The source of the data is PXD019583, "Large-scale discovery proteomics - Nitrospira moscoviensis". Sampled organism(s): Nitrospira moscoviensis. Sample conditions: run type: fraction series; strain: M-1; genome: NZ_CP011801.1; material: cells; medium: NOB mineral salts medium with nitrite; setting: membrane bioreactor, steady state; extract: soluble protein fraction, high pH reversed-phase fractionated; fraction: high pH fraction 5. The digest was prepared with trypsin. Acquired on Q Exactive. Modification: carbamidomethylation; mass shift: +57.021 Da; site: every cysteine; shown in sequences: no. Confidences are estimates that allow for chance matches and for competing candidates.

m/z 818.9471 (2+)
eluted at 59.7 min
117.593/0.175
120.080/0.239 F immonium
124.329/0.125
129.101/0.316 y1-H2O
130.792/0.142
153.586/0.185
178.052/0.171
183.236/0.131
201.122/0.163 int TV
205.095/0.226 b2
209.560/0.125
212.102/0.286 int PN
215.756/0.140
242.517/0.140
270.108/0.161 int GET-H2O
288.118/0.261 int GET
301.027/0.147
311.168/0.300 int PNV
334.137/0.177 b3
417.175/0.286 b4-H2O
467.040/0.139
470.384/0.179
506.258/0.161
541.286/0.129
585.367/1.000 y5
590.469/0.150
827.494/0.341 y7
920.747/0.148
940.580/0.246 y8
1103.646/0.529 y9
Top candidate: FGETVYLLEPNVKK, 90%
PTMs: none
Share of listed intensity explained: 65%
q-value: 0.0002
Protein's organism: Nitrospira moscoviensis
Precursor neutral mass: 1635.880 Da
Order taken from the database: F1-G2, T4-V5, L8-E9, P10-K14